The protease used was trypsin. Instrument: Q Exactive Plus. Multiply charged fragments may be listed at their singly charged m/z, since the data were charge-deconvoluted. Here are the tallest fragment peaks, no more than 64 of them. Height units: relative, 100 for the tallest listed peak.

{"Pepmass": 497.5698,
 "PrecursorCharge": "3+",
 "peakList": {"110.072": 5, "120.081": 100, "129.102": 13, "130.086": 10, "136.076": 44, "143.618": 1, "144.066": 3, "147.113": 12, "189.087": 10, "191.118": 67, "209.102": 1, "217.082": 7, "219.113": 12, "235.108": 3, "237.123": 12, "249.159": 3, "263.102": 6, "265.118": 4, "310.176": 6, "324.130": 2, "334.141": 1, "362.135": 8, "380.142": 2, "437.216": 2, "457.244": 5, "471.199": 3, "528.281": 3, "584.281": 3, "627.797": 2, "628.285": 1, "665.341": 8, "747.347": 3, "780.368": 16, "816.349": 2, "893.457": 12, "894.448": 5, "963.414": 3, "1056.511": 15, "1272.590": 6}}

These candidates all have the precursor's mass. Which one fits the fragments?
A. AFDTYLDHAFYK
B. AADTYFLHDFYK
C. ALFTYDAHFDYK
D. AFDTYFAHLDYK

Answer: A
b and y ions matched in the spectrum: 12 for A, 3 for B, 3 for C and 8 for D.

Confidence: almost certain
Peaks accounted for: 147.11 -> y1+, 310.18 -> y2+, 457.24 -> y3+, 528.28 -> y4+, 665.34 -> y5+, 780.37 -> y6+, 893.46 -> y7+, 1056.51 -> y8+, 1272.59 -> y10+, 219.11 -> b2+, 334.14 -> b3+, 963.41 -> b8+, 129.10 -> y1-H2O+, 130.09 -> y1-NH3+, 627.80 -> y10-H2O++, 628.29 -> y10-NH3++, 191.12 -> a2+, 189.09 -> DT-CO internal, 209.10 -> HA internal, 217.08 -> DT internal, 235.11 -> FD-CO internal, 237.12 -> TY-CO internal, 263.10 -> FD internal, 265.12 -> TY internal, 324.13 -> DHA internal, 362.14 -> DTY-H2O internal, 380.14 -> DTY internal, 437.22 -> LDHA internal, 471.20 -> DHAF internal, 110.07 -> imm(H), 120.08 -> imm(F), 136.08 -> imm(Y)